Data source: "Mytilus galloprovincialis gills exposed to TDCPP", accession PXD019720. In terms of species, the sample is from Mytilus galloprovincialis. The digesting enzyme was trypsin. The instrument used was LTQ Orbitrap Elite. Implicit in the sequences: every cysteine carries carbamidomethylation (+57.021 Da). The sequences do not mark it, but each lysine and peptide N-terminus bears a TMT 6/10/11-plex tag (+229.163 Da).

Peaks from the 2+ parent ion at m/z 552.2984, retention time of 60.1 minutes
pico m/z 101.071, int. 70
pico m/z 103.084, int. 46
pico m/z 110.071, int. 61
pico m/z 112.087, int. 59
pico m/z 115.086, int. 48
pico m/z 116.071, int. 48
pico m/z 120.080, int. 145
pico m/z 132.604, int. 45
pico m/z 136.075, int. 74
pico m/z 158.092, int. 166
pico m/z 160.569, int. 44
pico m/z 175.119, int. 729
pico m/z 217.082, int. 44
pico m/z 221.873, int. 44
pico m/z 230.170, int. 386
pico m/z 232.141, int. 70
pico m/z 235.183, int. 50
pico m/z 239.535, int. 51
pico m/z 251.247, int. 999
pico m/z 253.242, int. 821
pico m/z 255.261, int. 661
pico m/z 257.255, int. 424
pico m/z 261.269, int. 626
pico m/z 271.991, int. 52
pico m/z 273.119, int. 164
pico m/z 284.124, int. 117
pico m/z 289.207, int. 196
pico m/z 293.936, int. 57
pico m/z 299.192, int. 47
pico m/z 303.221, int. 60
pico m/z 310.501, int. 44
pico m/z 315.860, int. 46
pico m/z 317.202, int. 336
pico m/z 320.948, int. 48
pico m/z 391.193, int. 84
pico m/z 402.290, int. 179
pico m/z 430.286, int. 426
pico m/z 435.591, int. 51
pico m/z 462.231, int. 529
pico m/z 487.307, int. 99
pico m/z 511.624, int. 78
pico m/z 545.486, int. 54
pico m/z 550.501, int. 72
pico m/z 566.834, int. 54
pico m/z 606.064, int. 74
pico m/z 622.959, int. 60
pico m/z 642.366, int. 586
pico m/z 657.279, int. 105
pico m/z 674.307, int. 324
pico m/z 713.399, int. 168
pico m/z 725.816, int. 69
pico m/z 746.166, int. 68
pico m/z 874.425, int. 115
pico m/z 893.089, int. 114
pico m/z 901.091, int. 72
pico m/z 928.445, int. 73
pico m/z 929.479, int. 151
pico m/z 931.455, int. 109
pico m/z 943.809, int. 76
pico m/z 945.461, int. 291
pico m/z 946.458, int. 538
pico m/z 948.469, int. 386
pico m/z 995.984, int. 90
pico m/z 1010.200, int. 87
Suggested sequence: SIPDATDR - 0.95
Mass error: +0.1 ppm; Protein: Uncharacterized protein (MGAL_10B001231, A0A8B6GDL8); Protein positions: 91-98
Peak identities:
112.087  R-17 immonium
158.092  y_1-17
175.119  y_1
230.170  intact tag
273.119  y_2-17
284.124  int(PDA)
289.207  a_1
317.202  b_1
391.193  y_3
402.290  a_2
430.286  b_2
462.231  y_4
642.366  b_4
657.279  y_6-17
674.307  y_6
713.399  b_5
929.479  b_7